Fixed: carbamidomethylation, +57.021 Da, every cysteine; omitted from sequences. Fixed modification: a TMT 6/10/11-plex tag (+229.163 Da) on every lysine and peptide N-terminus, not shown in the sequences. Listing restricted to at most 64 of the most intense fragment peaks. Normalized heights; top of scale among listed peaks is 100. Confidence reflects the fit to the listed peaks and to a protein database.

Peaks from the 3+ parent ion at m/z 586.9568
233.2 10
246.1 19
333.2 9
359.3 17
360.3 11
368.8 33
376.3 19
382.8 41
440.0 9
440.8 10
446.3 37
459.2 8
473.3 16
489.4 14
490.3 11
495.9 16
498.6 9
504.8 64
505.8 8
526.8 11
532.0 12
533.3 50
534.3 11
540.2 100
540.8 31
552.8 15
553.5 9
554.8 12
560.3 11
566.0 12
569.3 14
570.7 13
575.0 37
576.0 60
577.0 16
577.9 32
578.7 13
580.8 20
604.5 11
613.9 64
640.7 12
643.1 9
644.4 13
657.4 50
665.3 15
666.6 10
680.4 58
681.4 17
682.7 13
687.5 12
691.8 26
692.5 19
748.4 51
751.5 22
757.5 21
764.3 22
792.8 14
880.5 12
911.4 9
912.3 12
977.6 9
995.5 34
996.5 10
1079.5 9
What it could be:
* SSM(+15.99)NVDEAFSSLAR (high)
Elemental formula: C70[13C]4H120N19[15N]O27S
Calculated monoisotopic mass: 1757.8457 Da
Cleavages seen: 10 of 13
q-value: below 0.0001
Species: Homo sapiens
Measured neutral mass: 1757.849 Da
Order not shown by the fragments: S1-N4
Identified fragments: y_2 (246.1); y_3 (359.3); y_7^2 or a_2 (376.3); y_8^2 (440.8); y_4 (446.3); b_7-H2O^2 (495.9); y_9^2 (498.6); b_7^2 (504.8); y_5 (533.3); y_5 13C (534.3); b_8^2 (540.2); b_9^2 (613.9); b_10^2 (657.4); b_4 (665.3); y_6 (680.4); y_6 13C (681.4); b_11-H2O^2 (691.8); b_12-H2O^2 (748.4); y_7 (751.5); b_12^2 (757.5); b_5 (764.3); b_13^2 (792.8); y_8 (880.5); y_9 (995.5); y_9 13C (996.5); b_8 (1079.5)

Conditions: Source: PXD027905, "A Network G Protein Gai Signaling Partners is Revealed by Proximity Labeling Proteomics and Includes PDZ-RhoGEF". This sample is of Homo sapiens origin. Cleavage enzyme: trypsin. Which instrument and fragmentation? Orbitrap Fusion and CID. Fragments were measured at unit resolution, so match them within 0.5 m/z.